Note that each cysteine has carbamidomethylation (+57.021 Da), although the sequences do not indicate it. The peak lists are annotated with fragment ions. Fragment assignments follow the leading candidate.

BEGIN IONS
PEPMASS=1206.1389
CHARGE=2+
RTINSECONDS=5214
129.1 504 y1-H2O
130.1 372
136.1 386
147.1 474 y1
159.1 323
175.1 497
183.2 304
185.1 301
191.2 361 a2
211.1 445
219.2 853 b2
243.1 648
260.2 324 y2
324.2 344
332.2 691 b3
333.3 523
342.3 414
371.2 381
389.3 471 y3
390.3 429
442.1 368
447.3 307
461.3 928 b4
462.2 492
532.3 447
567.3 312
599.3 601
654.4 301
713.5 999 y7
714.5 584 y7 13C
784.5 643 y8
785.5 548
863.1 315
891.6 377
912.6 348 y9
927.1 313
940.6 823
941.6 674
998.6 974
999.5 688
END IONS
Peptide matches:
1. AFIEVAGPDDELELKAPAGVEIK | probable
Modifications: none | Chemical formula: C109H175N25O36 | Calculated mass: 2410.2632 Da | Precursor mass error: +0.0 ppm | Share of listed intensity explained: 36% | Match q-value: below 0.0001 | From protein: Siderophore-interacting protein (MSMEI_2452, I7FBN4) | Residues: 170-192 | Taxon: Mycolicibacterium smegmatis

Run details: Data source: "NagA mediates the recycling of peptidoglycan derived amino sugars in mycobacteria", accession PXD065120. The sample material stems from Mycolicibacterium smegmatis. Conditions of this sample: material: whole cells; medium: Middlebrook 7H9; time: mid-exponential phase (OD600 0.8); genotype: wild type. The proteins underwent trypsin digestion. Mass spectrometer: Orbitrap Fusion. Fragment m/z values are accurate only to about 0.5.